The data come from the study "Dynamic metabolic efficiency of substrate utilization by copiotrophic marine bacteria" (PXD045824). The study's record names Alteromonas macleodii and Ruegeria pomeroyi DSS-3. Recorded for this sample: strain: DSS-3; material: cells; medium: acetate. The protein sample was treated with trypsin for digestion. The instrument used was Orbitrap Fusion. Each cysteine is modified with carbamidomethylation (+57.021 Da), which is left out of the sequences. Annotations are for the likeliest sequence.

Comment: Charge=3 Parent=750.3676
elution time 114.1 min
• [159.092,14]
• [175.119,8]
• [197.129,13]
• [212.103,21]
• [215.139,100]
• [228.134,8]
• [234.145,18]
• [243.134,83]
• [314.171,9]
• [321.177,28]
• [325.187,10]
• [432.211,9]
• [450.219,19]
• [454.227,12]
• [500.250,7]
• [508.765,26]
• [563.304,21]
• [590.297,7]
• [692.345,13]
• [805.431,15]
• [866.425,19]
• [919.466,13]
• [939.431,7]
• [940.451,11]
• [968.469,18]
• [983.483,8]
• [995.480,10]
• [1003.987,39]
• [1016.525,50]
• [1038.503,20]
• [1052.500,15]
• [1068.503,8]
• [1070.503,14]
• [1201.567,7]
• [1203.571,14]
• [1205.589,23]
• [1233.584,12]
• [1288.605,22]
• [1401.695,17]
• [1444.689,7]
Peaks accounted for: no ion series assigned
What it could be: unassigned